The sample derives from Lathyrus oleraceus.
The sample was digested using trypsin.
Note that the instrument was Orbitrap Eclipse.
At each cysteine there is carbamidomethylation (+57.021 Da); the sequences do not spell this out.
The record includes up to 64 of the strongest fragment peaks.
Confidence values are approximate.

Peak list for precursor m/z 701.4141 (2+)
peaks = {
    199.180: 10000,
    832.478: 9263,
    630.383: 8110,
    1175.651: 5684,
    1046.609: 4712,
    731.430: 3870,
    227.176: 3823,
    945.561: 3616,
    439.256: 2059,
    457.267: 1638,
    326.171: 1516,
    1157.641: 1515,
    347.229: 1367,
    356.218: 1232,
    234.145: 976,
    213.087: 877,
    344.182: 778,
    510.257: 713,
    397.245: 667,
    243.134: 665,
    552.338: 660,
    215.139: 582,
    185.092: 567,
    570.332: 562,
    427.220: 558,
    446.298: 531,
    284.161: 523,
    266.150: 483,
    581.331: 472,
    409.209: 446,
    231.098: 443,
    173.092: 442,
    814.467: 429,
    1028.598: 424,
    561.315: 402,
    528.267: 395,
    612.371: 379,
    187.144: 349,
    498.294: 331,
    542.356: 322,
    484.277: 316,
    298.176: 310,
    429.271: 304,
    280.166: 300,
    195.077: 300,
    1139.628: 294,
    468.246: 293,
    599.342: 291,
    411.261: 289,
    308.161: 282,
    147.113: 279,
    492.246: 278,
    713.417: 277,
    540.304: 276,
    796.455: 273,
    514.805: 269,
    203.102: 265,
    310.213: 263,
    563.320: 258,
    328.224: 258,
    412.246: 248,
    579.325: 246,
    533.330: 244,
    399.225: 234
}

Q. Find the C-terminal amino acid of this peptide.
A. K (lysine).

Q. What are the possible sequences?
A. LIETLTTPSVLSK (99%)

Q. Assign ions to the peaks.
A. 199.180 = a2 | 832.478 = y8 | 630.383 = y6 | 1175.651 = y11 | 1046.609 = y10 | 731.430 = y7 | 227.176 = b2 | 945.561 = y9 | 439.256 = b4-H2O | 457.267 = b4 | 326.171 = int IET-H2O | 1157.641 = y11-H2O | 347.229 = y3 | 356.218 = b3 | 234.145 = y2 | 213.087 = int ET-H2O | 344.182 = int IET | 397.245 = int PSVL | 243.134 = int IE | 552.338 = b5-H2O | 215.139 = int TL | 185.092 = int PS | 446.298 = y4 | 284.161 = int PSV | 266.150 = int PSV-H2O | 231.098 = int ET | 814.467 = y8-H2O | 1028.598 = y10-H2O | 612.371 = y6-H2O | 187.144 = int TL-CO | 484.277 = int PSVLS | 429.271 = y4-NH3 | 147.113 = y1 | 713.417 = y7-H2O | 514.805 = y10-H2O(2+) | 203.102 = int TT | 328.224 = a3 | 579.325 = y11-H2O(2+) | 533.330 = y5

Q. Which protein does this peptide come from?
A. WPP domain-containing protein (KIW84_051413, A0A9D4WM09, Pisum sativum), residues 51 to 63.